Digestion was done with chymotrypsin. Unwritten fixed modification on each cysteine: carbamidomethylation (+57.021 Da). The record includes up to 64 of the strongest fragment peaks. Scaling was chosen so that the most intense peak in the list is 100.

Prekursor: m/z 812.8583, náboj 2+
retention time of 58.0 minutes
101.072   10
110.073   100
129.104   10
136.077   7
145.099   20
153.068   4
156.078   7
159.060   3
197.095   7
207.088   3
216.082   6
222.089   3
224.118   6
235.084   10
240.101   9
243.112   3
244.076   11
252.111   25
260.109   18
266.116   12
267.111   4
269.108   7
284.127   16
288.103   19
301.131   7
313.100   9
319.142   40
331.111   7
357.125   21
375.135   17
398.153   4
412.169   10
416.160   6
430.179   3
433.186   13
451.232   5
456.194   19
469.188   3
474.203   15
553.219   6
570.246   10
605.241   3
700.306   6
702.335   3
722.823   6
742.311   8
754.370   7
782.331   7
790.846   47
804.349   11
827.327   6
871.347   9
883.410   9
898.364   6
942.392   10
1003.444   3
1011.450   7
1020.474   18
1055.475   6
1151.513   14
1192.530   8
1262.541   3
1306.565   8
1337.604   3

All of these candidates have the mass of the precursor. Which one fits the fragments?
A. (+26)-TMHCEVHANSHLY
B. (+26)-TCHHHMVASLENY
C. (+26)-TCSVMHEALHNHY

C.

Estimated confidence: 90%
What each peak is: 110.07 imm H | 319.14 y2 | 252.11 HN internal | 357.13 b3-H2O | 288.10 b2 | 456.19 b4-H2O | 1020.47 y8 | 260.11 a2 | 375.14 b3 | 474.20 b4 | 1151.51 y9 | 433.19 y3 | 804.35 p-NH3^2 | 570.25 y4 | 942.39 b8 | 871.35 b7 | 883.41 y7 | 1306.57 b11 | 742.31 b6 | 1192.53 b10 | 136.08 imm Y | 269.11 MH internal | 301.13 y2-H2O | 754.37 y6 | 416.16 y3-NH3 | 1055.48 b9 | 553.22 y4-NH3 | 451.23 HEAL internal | 267.11 HE internal | 398.15 MHE internal | 605.24 b5 | 1003.44 y8-NH3 | 1337.60 y11 | 469.19 MHEA internal